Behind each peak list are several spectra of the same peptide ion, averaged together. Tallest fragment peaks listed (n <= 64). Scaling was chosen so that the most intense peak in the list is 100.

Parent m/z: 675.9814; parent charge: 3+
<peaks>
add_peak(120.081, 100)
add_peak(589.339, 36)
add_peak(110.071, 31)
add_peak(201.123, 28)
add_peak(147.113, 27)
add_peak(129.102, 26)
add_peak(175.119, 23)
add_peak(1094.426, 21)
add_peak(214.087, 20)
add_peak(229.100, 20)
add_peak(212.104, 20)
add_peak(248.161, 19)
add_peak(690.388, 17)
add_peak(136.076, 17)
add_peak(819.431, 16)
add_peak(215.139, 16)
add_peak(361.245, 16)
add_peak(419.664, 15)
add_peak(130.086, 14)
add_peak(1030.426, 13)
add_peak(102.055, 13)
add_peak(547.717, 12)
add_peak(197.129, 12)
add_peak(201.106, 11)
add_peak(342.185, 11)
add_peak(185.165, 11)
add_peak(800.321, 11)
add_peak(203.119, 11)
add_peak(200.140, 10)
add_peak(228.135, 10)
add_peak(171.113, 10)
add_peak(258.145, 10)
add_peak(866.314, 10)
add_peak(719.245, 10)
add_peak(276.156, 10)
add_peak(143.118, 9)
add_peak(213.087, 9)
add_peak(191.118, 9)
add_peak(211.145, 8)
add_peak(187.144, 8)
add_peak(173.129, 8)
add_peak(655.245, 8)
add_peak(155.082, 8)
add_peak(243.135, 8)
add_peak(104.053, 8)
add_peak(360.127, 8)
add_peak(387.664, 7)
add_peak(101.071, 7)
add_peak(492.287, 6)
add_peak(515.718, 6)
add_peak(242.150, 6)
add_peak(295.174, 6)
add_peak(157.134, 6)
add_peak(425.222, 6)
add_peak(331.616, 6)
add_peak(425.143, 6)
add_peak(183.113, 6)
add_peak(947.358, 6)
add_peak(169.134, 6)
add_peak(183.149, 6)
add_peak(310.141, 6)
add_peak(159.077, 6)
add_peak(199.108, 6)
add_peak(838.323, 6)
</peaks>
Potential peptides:
1. FM[+15.9949]DDHGFLDIETPMLTK - 99%
Modifications: oxidation on M2 | Elemental formula: C90H136N20O29S2 | Explained intensity: 63% | Bonds covered: 11 of 16 | Protein's organism: Escherichia coli | Stretches of unproven order: F1-H5, L8-D9
Peak assignments:
<peaks>
add_peak(120.081, 100) (immonium F)
add_peak(589.339, 36) (y5)
add_peak(110.071, 31) (immonium H)
add_peak(201.123, 28) (none)
add_peak(147.113, 27) (y1)
add_peak(129.102, 26) (y1-H2O)
add_peak(175.119, 23) (none)
add_peak(1094.426, 21) (b9)
add_peak(214.087, 20) (none)
add_peak(229.100, 20) (int PM)
add_peak(212.104, 20) (none)
add_peak(248.161, 19) (y2)
add_peak(690.388, 17) (y6)
add_peak(136.076, 17) (none)
add_peak(819.431, 16) (y7)
add_peak(215.139, 16) (int LT)
add_peak(361.245, 16) (y3)
add_peak(419.664, 15) (none)
add_peak(130.086, 14) (y1-NH3)
add_peak(1030.426, 13) (b9-CH4SO)
add_peak(102.055, 13) (immonium E)
add_peak(547.717, 12) (b9++)
add_peak(197.129, 12) (int LT-H2O)
add_peak(201.106, 11) (int PM-CO)
add_peak(342.185, 11) (int PML)
add_peak(185.165, 11) (none)
add_peak(800.321, 11) (none)
add_peak(203.119, 11) (none)
add_peak(200.140, 10) (none)
add_peak(228.135, 10) (none)
add_peak(171.113, 10) (int TP-CO)
add_peak(258.145, 10) (none)
add_peak(866.314, 10) (b7)
add_peak(719.245, 10) (b6)
add_peak(276.156, 10) (none)
add_peak(143.118, 9) (none)
add_peak(213.087, 9) (none)
add_peak(191.118, 9) (none)
add_peak(211.145, 8) (none)
add_peak(187.144, 8) (int LT-CO)
add_peak(173.129, 8) (none)
add_peak(655.245, 8) (b6-CH4SO)
add_peak(155.082, 8) (none)
add_peak(243.135, 8) (int IE)
add_peak(104.053, 8) (immonium M)
add_peak(360.127, 8) (b6++)
add_peak(387.664, 7) (none)
add_peak(101.071, 7) (none)
add_peak(492.287, 6) (y4)
add_peak(515.718, 6) (none)
add_peak(242.150, 6) (none)
add_peak(295.174, 6) (y5++)
add_peak(157.134, 6) (none)
add_peak(425.222, 6) (none)
add_peak(331.616, 6) (b5++)
add_peak(425.143, 6) (int DDHG)
add_peak(183.113, 6) (none)
add_peak(947.358, 6) (none)
add_peak(169.134, 6) (none)
add_peak(183.149, 6) (none)
add_peak(310.141, 6) (none)
add_peak(159.077, 6) (none)
add_peak(199.108, 6) (int TP)
add_peak(838.323, 6) (a7)
</peaks>

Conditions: The biological source of the sample is Escherichia coli. For these spectra the fragmentation method was HCD.